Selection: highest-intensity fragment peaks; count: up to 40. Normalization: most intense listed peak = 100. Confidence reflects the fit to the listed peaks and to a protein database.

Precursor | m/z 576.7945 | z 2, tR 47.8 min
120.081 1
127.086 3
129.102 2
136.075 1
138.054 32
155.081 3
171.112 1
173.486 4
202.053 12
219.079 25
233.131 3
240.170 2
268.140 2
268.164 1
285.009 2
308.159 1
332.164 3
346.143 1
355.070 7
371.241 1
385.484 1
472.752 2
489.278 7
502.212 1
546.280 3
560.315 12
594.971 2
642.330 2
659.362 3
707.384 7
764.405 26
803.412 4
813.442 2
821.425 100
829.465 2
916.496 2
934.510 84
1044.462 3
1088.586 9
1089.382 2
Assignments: 489.28 y5; 560.32 y6 +A; 707.38 y7 +F; 764.41 y8 +G; 821.43 y9 +G; 934.51 y10 +I; 219.08 b2 +AM(ox); 332.16 b3 +I; 803.41 y9-H2O; 916.50 y10-H2O; 155.08 b2-CH4SO; 268.16 b3-CH4SO; 813.44 b9-CH4SO; 171.11 internal-IG; 120.08 F immonium
Proposed sequence: AM(ox)IGGFAGRIGS (99%)
Mods: oxidation on M2; Theoretical neutral mass: 1151.5757 Da; Precursor error: -1.1 ppm; Share of listed intensity explained: 73%; Backbone bonds with an ion: 6 of 11; Taxon: Homo sapiens; Observed mass: 1151.574 Da

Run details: The analysed material came from Homo sapiens. Sample conditions: run type: fraction series; strain: SK-N-MC expressing HLA-A*02:01; material: cells; health: Ewing sarcoma; treatment: untreated; extract: HLA class I peptides (bb7.2 immunoprecipitation); fraction: 10. The peptides were analyzed without enzymatic digestion. Instrument | Orbitrap Fusion.